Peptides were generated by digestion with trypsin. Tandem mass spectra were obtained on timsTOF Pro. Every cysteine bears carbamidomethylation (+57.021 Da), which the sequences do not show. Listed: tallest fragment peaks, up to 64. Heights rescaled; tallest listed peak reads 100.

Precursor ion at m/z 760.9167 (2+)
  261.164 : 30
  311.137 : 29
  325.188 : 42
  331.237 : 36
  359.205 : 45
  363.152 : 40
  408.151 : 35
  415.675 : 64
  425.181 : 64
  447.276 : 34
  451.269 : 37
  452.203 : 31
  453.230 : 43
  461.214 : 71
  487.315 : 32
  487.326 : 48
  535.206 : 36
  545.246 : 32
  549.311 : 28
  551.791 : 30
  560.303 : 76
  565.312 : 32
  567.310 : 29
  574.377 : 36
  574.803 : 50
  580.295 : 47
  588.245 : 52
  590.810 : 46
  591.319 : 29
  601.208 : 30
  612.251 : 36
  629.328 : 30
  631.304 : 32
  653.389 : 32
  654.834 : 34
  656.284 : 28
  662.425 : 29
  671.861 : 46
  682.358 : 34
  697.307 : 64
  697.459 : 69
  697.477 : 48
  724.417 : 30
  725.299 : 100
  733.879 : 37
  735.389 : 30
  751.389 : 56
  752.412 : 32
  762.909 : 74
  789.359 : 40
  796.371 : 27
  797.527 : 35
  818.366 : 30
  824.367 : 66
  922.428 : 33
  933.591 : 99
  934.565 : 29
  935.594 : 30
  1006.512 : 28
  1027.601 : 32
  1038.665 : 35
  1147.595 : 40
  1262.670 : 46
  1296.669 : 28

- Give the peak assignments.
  {"487.33": "y(4)", "697.46": "y(6) +PL", "933.59": "y(8) +HV", "425.18": "b(4)", "588.25": "b(5) +Y", "725.30": "b(6) +H", "363.15": "b(6) 2+", "824.37": "b(7) +V", "461.21": "b(8) 2+ +P", "1147.60": "b(10) +LL", "452.20": "b(8)-H2O 2+", "697.31": "a(6)", "796.37": "a(7)", "752.41": "parent-NH3 2+"}

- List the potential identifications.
  - DTAHYHVPLLLNK (confidence 99%)

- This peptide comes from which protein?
  5-hydroxyisourate hydrolase (JYZ213_LOCUS32269, A0A815DME2, Adineta steineri), residues 88 to 100 (shared; other genes: 1).

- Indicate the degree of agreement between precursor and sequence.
  Calc. m/z 760.9146, error +2.7 ppm.

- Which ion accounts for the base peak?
  m/z 725.299 is b(6): the first 6 residues (DTAHYH), charge 1+.

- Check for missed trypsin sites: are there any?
  There are none.